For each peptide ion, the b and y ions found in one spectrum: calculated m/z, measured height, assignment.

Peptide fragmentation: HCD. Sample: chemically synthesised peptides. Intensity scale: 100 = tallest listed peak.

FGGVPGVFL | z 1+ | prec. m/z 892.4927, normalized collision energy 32
205.0972 3 b2
262.1186 17 b3
279.1703 17 y2
361.1870 6 b4
378.2387 3 y3
435.2602 1 y4
458.2398 4 b5
515.2612 14 b6
532.3130 100 y5
614.3297 9 b7
761.3981 2 b8

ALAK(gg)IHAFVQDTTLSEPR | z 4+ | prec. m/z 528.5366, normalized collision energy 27
175.1190 2 y1
185.1284 20 b2
244.6268 1 y4++
256.1656 4 b3
272.1717 37 y2
301.1689 8 y5++
351.6927 2 y6++
401.2143 8 y3
402.2165 3 y7++
488.2463 100 y4
533.3138 8 b9++
597.3431 10 b10++
601.3304 62 y5
611.3875 3 b5
619.3269 3 y15+++
654.8566 31 b11++
702.3781 33 y6
705.3804 8 b12++
748.4464 3 b6
755.9042 6 b13++
803.4258 4 y7
918.4527 3 y8
966.5519 4 b8
1065.6204 7 b9
1308.7059 2 b11

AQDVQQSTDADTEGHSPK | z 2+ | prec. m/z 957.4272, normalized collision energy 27
200.1030 16 b2
244.1656 20 y2
315.1299 62 b3
331.1976 48 y3
414.1983 50 b4
525.2780 24 y5
542.2569 15 b5
670.3155 23 b6
750.8317 48 y14++
755.3682 25 y7
800.3659 49 y15++
857.8794 63 y16++
1056.4592 22 y10
1157.5070 27 y11
1244.5389 100 y12
1372.5975 64 y13
1500.6561 51 y14